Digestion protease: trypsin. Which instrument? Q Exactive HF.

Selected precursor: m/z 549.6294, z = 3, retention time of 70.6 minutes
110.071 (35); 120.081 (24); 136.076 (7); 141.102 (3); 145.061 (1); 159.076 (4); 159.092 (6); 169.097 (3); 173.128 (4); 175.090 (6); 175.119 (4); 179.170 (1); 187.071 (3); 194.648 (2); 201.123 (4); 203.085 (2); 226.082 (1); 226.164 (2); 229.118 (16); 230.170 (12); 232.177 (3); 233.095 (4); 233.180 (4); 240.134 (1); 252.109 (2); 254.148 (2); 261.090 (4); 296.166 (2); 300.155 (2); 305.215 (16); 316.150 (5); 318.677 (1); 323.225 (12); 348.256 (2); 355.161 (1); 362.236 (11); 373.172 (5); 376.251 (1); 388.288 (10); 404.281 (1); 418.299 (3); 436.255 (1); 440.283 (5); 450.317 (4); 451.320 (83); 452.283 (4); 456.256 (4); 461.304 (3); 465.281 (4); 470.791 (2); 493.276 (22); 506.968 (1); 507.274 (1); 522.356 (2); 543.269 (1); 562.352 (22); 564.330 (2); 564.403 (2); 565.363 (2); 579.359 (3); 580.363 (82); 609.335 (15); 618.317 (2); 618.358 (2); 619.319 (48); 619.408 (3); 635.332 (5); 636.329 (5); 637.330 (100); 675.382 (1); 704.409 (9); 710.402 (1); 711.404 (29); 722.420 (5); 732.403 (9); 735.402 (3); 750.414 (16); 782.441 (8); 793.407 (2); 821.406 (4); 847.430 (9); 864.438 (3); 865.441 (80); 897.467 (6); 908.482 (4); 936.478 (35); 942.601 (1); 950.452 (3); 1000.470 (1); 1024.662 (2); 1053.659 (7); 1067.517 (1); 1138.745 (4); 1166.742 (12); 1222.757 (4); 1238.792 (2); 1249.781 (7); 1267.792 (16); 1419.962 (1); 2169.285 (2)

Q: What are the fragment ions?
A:
451.320	y1 +K(tmtpro)
226.164	y1++
580.363	y2 +E
711.404	y3 +M
782.441	y4 +A
897.467	y5 +D
362.236	b1 +(tmtpro)-G
493.276	b2 +M
637.330	b4 +GS
750.414	b5 +L
865.441	b6 +D
936.478	b7 +A
1067.517	b8 +M
562.352	y2-H2O
619.319	b4-H2O
732.403	b5-H2O
847.430	b6-H2O
465.281	a2
609.335	a4
722.420	a5
908.482	a7
145.061	int GS
159.076	int DA-CO
173.128	int SL-CO
175.090	int AM-CO
187.071	int DA
201.123	int SL
203.085	int AM
229.118	int LD
233.095	int ME-CO
261.090	int ME
300.155	int LDA
316.150	int SLD
373.172	int GSLD
305.215	whole tag

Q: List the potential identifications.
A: (tmtpro)-GMGSLDAMEK(tmtpro)
Confidence: high

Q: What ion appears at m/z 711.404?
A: The peak at m/z 711.404 is y3: the last 3 residues (MEK), charge 1+.

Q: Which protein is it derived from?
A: Inosine-5'-monophosphate dehydrogenase 1 (Impdh1, D3ZLZ7), residues 413 to 422.

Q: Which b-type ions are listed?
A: b1, b2, b4, b5, b6, b7 and b8.

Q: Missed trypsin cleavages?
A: None present.